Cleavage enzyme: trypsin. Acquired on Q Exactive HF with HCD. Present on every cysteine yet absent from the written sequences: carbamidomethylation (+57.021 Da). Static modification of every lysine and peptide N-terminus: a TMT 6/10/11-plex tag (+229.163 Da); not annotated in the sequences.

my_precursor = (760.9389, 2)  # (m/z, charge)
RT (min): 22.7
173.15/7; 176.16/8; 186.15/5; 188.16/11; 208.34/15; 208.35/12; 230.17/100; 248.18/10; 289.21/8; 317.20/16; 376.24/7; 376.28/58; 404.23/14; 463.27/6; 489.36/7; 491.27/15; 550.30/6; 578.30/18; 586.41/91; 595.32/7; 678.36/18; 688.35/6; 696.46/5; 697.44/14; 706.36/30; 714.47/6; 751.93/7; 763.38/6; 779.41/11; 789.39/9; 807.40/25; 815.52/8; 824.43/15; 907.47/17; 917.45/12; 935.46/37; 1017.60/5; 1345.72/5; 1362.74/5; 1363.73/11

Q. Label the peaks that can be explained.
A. 376.28 y1; 489.36 y2; 586.41 y3; 714.47 y4; 815.52 y5; 317.20 b1; 404.23 b2; 491.27 b3; 578.30 b4; 706.36 b5; 807.40 b6; 935.46 b7; 696.46 y4-H2O; 697.44 y4-NH3; 688.35 b5-H2O; 789.39 b6-H2O; 917.45 b7-H2O; 289.21 a1; 376.24 a2; 463.27 a3; 550.30 a4; 678.36 a5; 779.41 a6; 907.47 a7; 751.93 parent-H2O²⁺; 230.17 cleaved tag

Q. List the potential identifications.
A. SSSSQTQPLK (0.99)